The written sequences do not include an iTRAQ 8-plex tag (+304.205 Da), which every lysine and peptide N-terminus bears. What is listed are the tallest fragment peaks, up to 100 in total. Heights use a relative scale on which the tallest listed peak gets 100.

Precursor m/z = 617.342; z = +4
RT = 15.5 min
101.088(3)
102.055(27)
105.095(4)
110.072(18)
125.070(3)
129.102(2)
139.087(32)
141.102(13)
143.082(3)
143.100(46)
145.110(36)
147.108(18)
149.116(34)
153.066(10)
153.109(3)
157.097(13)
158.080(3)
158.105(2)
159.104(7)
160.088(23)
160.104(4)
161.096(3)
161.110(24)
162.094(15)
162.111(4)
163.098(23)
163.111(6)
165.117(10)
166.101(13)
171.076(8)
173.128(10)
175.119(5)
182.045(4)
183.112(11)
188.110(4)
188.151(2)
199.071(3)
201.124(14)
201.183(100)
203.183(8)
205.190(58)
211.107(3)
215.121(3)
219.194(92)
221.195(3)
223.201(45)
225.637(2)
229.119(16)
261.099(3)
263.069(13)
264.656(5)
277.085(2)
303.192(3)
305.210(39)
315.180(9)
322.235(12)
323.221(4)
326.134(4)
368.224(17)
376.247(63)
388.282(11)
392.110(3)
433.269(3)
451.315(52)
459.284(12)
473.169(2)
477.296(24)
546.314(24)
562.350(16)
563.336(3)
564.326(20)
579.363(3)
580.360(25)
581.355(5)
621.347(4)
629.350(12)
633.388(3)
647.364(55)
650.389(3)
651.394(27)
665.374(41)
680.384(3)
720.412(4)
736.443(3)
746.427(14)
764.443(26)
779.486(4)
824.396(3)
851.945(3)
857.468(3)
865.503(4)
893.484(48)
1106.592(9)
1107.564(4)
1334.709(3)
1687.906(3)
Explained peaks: 451.315: y1 +K; 580.360: y2 +E; 651.394: y3 +A; 680.384: y6(2+) +M(+15.99)EK; 376.247: b1 +A; 477.296: b2 +T; 564.326: b3 +S; 665.374: b4 +T; 764.443: b5 +V; 893.484: b6 +E; 562.350: y2-H2O; 563.336: y2-NH3; 633.388: y3-H2O; 459.284: b2-H2O; 546.314: b3-H2O; 647.364: b4-H2O; 746.427: b5-H2O; 736.443: a5; 392.110: DM(+15.99)E internal; 102.055: E immonium; 305.210: cleaved tag
Putative peptide: ATSTVEVDM(+15.99)EKAEK
How sure: 0.99
Mods: oxidation on M9
Molecular formula: C84[13C]21H180N25[15N]3O36S
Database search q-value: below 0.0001

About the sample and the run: In terms of species, the sample is from Acanthochromis polyacanthus. The study examines how elevated CO2 (short-term, long-term developmental and inter-generational exposure) affects the brain proteome of 5-week-old juvenile spiny damselfish whose parents were either behaviourally sensitive or tolerant to elevated CO2. Pools of three brains per treatment and parental phenotype were labelled with iTRAQ 8-plex, giving two experiments (two family lines) each mixing four CO2 treatments for two parental phenotypes. Conditions of this sample: material: whole brain; time: juvenile, 5 weeks old; extract: protein, tryptic peptides, SCX fractionated; mixed channels: control and elevated CO2 (short-term, long-term, inter-generational) for sensitive and tolerant parental phenotypes. Proteins were digested with trypsin. These spectra were measured on Q Exactive HF.